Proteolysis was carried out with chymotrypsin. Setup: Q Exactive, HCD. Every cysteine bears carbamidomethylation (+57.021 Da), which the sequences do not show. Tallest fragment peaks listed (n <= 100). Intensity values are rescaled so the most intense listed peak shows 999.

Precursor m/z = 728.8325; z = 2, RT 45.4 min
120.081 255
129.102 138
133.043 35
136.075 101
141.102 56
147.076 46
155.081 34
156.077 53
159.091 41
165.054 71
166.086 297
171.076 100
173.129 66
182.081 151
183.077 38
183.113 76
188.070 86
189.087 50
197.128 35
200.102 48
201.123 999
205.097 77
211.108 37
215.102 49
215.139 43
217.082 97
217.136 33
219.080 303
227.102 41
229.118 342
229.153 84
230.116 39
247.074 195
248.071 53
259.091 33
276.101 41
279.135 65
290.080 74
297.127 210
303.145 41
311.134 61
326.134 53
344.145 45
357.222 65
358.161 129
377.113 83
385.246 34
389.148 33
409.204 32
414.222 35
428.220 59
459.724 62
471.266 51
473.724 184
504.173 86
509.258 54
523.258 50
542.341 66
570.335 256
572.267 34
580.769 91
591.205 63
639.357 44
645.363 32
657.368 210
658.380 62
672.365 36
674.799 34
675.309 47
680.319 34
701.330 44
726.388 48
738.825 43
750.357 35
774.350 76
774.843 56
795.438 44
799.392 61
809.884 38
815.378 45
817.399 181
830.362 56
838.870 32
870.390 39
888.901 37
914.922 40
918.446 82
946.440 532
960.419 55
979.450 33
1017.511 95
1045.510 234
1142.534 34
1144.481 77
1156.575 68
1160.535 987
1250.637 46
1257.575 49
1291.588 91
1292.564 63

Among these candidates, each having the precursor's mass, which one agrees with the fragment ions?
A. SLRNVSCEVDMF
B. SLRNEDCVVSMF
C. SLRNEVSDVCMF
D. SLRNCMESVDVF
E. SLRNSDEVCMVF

Answer: A
Matching the b and y ions to the spectrum gives 16 for A, 8 for B, 8 for C, 5 for D and 5 for E.

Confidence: 0.99
Marked peaks:
166.086: y1
297.127: y2
201.123: b2
357.222: b3
471.266: b4
570.335: b5
657.368: b6
817.399: b7
409.204: b7(2+)
946.440: b8
473.724: b8(2+)
1045.510: b9
523.258: b9(2+)
1160.535: b10
580.769: b10(2+)
1291.588: b11
183.113: b2-H2O
639.357: b6-H2O
799.392: b7-H2O
1142.534: b10-H2O
173.129: a2
542.341: a5
918.446: a8
1017.511: a9
211.108: EV-H2O internal
215.102: VD internal
219.080: DM-CO internal
229.118: EV internal
247.074: DM internal
248.071: SC internal
290.080: CE internal
326.134: EVD-H2O internal
344.145: EVD internal
377.113: SCE internal
389.148: CEV internal
504.173: CEVD internal
120.081: imm. F
133.043: imm. C(cam)